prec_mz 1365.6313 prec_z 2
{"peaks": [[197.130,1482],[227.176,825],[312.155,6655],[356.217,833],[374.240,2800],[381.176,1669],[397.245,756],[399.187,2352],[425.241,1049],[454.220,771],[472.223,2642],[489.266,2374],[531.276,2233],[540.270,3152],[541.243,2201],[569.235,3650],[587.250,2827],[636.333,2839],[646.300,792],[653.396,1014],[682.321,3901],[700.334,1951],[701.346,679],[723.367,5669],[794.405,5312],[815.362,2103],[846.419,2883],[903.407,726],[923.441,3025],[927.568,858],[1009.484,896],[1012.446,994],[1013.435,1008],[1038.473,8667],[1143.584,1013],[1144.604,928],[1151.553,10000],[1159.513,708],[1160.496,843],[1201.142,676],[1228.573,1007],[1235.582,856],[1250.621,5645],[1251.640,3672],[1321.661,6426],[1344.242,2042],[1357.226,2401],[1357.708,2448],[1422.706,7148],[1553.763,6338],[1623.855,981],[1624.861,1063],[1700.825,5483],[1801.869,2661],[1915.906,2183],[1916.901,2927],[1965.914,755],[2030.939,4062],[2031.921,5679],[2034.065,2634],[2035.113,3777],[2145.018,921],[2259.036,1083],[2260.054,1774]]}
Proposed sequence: MGSPVDIDNTFMTAVIDEASFDNIK
Confidence: 99%
Not ruled out: none close
PTMs: none
Chemical formula: C118H184N28O42S2
Backbone bonds with an ion: 18 of 24
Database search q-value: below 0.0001
Protein match: Multifunctional fusion protein (NEMVEDRAFT_v1g186547, A7S7A5)
Residues: 367-391
Taxon: Nematostella vectensis
Assigned peaks: 197.130 PV internal, 312.155 PVD internal, 374.240 y3, 399.187 SPVD internal, 425.241 PVDI internal, 472.223 b5, 489.266 y4, 540.270 PVDID internal, 569.235 b6-H2O, 587.250 b6, 636.333 y5, 682.321 b7-H2O, 700.334 b7, 723.367 y6, 794.405 y7, 815.362 b8, 923.441 y8, 1012.446 b10-H2O, 1013.435 b10-NH3, 1038.473 y9, 1151.553 y10, 1159.513 b11-H2O, 1160.496 b11-NH3, 1250.621 y11, 1321.661 y12, 1422.706 y13, 1553.763 y14, 1700.825 y15, 1801.869 y16, 1915.906 y17, 1916.901 y17 iso1, 2030.939 y18, 2259.036 y20, 2260.054 y20 iso1

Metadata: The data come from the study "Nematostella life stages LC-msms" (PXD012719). Sample: Nematostella vectensis. The proteins were cleaved with trypsin. Acquired on Q Exactive with HCD.